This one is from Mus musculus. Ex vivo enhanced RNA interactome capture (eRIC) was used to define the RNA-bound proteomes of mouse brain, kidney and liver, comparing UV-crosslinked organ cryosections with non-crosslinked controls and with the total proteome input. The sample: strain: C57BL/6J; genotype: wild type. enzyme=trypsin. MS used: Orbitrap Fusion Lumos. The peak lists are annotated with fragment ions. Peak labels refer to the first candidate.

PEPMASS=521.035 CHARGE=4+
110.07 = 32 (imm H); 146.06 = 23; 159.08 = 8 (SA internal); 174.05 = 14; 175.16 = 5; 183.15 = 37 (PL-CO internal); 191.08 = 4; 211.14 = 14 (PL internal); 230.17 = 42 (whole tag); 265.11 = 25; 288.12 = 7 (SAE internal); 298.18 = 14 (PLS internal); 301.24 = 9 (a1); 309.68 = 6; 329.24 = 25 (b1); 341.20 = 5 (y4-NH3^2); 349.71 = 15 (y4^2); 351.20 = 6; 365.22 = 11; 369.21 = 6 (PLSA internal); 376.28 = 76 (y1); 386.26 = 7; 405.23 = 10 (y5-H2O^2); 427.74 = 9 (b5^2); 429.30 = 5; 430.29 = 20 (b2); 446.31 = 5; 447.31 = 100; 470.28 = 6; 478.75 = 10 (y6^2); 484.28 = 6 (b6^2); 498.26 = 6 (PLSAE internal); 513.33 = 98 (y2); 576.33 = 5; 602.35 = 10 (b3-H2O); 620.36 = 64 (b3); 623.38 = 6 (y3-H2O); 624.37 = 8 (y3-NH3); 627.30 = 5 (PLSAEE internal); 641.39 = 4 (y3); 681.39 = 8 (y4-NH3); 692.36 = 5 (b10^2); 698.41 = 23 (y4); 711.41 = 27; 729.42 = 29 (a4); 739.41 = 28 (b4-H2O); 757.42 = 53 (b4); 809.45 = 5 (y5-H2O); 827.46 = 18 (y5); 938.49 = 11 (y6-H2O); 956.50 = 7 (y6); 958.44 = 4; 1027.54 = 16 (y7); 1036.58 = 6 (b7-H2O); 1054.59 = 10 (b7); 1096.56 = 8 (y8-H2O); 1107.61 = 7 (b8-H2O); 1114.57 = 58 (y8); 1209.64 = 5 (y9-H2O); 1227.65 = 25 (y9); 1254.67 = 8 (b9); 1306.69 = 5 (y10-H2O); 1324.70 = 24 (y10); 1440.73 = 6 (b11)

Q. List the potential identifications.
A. (+229.16)-VTW(+3.99)HPLSAEEGQHK(+229.16) - 90%

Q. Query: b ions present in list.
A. b1, b2, b3, b4, b5, b6, b7, b9, b10 and b11.